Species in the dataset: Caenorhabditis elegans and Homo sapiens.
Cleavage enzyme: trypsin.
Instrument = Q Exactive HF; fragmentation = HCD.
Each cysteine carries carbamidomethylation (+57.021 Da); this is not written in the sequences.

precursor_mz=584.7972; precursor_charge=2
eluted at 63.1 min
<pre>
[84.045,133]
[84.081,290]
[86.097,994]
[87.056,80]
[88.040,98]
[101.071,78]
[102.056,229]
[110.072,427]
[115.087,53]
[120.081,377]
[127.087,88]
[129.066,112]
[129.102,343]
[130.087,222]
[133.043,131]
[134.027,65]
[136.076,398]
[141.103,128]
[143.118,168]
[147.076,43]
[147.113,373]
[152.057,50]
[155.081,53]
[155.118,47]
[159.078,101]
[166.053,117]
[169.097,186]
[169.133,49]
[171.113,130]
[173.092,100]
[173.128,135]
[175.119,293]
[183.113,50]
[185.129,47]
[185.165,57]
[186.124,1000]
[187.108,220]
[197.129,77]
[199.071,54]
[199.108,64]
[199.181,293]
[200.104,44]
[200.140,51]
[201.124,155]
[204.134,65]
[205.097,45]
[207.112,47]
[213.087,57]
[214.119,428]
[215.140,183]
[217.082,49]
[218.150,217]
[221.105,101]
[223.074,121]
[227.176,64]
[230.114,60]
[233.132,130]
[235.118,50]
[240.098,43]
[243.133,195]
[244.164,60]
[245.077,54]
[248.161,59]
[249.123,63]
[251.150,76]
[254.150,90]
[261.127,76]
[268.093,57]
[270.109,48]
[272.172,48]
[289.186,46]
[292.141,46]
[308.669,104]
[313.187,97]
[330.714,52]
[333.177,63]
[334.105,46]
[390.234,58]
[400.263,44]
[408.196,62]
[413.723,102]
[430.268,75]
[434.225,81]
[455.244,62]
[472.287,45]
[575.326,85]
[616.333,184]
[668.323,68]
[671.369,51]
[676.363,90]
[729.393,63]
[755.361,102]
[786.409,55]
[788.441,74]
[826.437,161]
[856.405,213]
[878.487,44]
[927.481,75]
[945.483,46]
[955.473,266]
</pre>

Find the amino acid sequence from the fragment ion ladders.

The precursor sits at m/z 584.7972 with charge 2+, so the neutral mass is 1167.580 Da.

y ions: C-terminus first, starting mass water plus a proton (19.018):
y1 147.113: +128.095 = K
y2 218.150: +71.037 = A
y3 333.177: +115.027 = D
y4 434.225: +101.048 = T
y6 668.323: +234.098 = a gap consistent with A + Y, or F + S, or H + P
y7 755.361: +87.038 = S
y8 856.405: +101.044 = T
y9 955.473: +99.068 = V
Delta (MH+ - last y): 213.11 = a gap consistent with G + R, or N + V

In the b series, reading runs from the N-terminus and begins at a proton (1.007):
b2 214.119: +213.112 = a gap consistent with G + R, or N + V
b3 313.187: +99.068 = V

The steps fix [213.112]VTS[234.098]TDAK, where a mass stands for residues that they leave open.

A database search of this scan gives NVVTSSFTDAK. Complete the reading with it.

213.112 = NV (calculated 213.111)
234.098 = SF (calculated 234.100)
Its calculated mass is 1167.577 Da, and the precursor gives 1167.580.

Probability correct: 99%
Assignments:
a2: 186.124
b2: 214.119
imm F: 120.081
y1: 147.113
y1-H2O: 129.102
imm K-NH3: 84.081
y9: 955.473
y1-NH3: 130.087
y2: 218.150
y8: 856.405
y2-NH3: 201.124
y7: 755.361
imm D: 88.040
b3: 313.187
y4: 434.225
a1: 87.056
y6: 668.323
y3: 333.177
y2-H2O: 200.140